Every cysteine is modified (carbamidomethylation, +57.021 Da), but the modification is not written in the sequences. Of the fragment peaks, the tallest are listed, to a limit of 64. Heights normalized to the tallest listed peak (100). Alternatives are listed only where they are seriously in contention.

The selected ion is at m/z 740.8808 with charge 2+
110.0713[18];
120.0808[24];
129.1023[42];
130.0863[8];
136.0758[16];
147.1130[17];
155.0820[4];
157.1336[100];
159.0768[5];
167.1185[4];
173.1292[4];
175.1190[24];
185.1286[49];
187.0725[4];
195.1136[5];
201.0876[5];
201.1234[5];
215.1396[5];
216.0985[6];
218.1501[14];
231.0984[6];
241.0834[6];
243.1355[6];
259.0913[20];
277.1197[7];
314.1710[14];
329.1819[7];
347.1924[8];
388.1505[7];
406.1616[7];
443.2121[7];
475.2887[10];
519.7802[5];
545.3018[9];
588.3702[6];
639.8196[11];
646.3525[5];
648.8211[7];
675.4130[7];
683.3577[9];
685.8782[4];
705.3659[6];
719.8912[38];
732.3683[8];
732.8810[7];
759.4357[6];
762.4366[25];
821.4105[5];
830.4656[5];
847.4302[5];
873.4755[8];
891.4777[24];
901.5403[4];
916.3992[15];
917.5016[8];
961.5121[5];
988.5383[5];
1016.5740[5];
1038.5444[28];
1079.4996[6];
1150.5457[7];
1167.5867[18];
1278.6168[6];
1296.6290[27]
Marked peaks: 147.11 = y1 | 218.15 = y2 | 347.19 = y3 | 475.29 = y4 | 588.37 = y5 | 675.41 = y6 | 762.44 = y7 | 891.48 = y8 | 1038.54 = y9 | 519.78 = y9(2+) | 1167.59 = y10 | 1296.63 = y11 | 648.82 = y11(2+) | 705.37 = y12(2+) | 185.13 = b2 | 314.17 = b3 | 443.21 = b4 | 129.10 = y1-H2O | 130.09 = y1-NH3 | 201.12 = y2-NH3 | 329.18 = y3-H2O | 873.48 = y8-H2O | 1278.62 = y11-H2O | 639.82 = y11-H2O(2+) | 167.12 = b2-H2O | 157.13 = a2 | 732.37 = precursor-NH3(2+) | 201.09 = int EA | 215.14 = int IE-CO | 231.10 = int EE-CO | 241.08 = int EE-H2O | 243.14 = int IE | 259.09 = int EE | 277.12 = int EF | 388.15 = int EEF-H2O | 406.16 = int EEF | 120.08 = F immonium
Ranked matches:
* AIEEFESSLKEAK | firm, 99%
Calculated mass: 1479.7457 Da; Error: +0.9 ppm; Taxon: Homo sapiens; Neutral mass: 1479.747 Da

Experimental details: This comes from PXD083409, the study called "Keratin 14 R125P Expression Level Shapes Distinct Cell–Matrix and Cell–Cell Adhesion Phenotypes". Biological source: Homo sapiens. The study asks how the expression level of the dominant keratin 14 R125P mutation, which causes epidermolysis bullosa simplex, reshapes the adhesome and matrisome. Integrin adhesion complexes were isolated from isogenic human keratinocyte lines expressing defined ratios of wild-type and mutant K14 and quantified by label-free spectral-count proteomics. Conditions of this sample: material: integrin adhesion complexes from keratinocytes; time: 72 h culture; extract: DTBP-crosslinked integrin adhesion complex isolation, in-gel trypsin digestion. enzyme=trypsin. Instrument | Q Exactive HF.